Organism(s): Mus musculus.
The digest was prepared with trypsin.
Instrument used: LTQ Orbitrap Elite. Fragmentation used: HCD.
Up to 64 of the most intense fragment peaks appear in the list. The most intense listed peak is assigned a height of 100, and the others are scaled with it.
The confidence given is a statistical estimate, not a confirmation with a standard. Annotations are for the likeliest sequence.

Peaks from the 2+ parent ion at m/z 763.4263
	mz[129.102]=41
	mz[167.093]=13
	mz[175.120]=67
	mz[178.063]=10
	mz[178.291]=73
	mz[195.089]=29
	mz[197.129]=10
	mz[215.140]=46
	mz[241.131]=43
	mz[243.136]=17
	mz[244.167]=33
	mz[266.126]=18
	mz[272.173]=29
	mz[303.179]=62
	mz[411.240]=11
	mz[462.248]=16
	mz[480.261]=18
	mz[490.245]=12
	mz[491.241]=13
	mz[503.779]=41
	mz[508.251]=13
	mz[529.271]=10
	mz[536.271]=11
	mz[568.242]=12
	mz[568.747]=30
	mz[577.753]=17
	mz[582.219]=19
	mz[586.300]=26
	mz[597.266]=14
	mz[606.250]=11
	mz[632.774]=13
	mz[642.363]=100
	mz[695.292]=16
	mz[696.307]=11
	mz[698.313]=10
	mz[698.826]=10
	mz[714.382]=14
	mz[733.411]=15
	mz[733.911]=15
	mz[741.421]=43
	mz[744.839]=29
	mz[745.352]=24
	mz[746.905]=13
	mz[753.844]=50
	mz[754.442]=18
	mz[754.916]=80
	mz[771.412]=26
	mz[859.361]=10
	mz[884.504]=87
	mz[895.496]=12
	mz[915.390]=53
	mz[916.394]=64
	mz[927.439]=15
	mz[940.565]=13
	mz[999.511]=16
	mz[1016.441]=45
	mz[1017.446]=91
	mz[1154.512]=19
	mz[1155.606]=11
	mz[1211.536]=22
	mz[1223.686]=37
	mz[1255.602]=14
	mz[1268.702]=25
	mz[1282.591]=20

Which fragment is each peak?
* 175.120 = y1
* 241.131 = b2-17
* 303.179 = y2
* 411.240 = b4-17
* 529.271 = y4
* 586.300 = y5
* 642.363 = b6
* 714.382 = y6
* 754.916 = precursor-17^2+
* 771.412 = y7
* 884.504 = y8
* 940.565 = b9
* 999.511 = y9
* 1155.606 = y11
* 1223.686 = b12
* 1268.702 = y12

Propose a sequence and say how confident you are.
TRLGVDIGKGPEQR 99%
Another precursor seems to contribute: ELAGHTGYLSC(cam)C(cam)R, 2+, precursor 762.34. Ions: b2 243.136, b5 508.251, y4 582.219, y7 915.390, y8 1016.441